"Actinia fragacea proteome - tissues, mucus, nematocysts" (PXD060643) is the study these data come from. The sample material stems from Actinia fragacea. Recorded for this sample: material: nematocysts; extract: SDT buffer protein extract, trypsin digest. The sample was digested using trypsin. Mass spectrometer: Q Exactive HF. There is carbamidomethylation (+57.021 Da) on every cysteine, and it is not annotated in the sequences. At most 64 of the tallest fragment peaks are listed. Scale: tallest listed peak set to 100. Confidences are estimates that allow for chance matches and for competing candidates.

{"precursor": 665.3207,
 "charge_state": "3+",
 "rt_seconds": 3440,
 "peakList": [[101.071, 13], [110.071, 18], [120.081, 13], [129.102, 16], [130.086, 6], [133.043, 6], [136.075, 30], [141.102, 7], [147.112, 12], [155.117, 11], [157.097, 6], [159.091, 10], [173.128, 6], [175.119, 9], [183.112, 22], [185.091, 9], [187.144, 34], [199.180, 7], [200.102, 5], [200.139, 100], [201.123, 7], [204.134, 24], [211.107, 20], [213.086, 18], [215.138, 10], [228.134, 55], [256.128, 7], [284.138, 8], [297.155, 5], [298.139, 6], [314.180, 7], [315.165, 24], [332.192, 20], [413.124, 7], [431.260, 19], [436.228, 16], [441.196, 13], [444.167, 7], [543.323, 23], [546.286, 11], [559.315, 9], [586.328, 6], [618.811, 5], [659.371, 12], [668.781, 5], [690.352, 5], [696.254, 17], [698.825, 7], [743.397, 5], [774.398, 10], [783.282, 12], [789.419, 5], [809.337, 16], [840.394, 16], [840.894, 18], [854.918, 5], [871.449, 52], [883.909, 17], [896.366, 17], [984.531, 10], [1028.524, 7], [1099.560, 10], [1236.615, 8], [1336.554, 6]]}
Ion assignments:
200.14: a2
228.13: b2
871.45: y8
315.17: b3
204.13: y2
183.11: LS-H2O internal
211.11: b2-NH3
332.19: y3
431.26: y4
840.89: y14^2 isotope
213.09: PD internal
110.07: imm(H)
883.91: y15^2
696.25: PWCHD internal
840.39: y14^2
129.10: y1-H2O
436.23: y8^2
809.34: PWCHDI internal
441.20: DIPD internal
101.07: imm(Q)
659.37: y6
147.11: y1
546.29: y5
159.09: imm(W)
1099.56: y10
774.40: y7
984.53: y9
185.09: SP internal
1236.62: y11
284.14: PW internal
314.18: y3-H2O
201.12: LS internal
444.17: PWC internal
413.12: CHD internal
698.83: y12^2
298.14: b3-NH3
173.13: LS-CO internal
130.09: y1-NH3
157.10: SP-CO internal
133.04: imm(C(cam))
618.81: y11^2
297.16: b3-H2O
Ranked matches:
#1 NLSPWCHDIPDIDVQGK: high, 99%
Share of listed intensity explained: 74%
Bond coverage: 14 of 16
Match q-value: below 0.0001
Protein match: Vacuolar protein sorting-associated protein 13A-like (LOC116294988, A0A6P8HSY8)
Neutral mass: 1992.940 Da